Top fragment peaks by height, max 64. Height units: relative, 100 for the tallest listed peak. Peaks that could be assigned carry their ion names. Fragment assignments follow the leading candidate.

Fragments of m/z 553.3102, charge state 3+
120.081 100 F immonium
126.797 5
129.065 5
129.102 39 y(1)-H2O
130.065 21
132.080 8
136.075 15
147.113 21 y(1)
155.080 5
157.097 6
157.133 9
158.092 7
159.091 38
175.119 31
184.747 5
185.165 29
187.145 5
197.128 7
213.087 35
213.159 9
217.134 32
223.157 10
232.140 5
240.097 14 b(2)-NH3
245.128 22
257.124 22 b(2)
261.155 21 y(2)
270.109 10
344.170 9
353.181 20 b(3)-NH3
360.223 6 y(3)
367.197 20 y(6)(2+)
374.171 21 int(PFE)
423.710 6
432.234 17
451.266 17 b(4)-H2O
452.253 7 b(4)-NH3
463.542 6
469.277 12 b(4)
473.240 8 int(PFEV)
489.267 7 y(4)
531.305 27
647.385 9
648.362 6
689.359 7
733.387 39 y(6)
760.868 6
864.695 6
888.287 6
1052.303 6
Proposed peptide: QQIVITEIPFEVNK (prob. 0.99)
Elemental formula: C76H124N18O23 | Theoretical neutral mass: 1656.9087 Da | Mass error: +0.1 ppm | Intensity explained: 46% | Precursor neutral mass: 1656.909 Da

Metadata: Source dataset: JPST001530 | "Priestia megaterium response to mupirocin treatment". The biological material was derived from Priestia megaterium NBRC 15308 = ATCC 14581. Experimental condition: strain: NBRC 15308 (ATCC 14581). The proteins had been digested by trypsin. The instrument in this experiment was Q Exactive.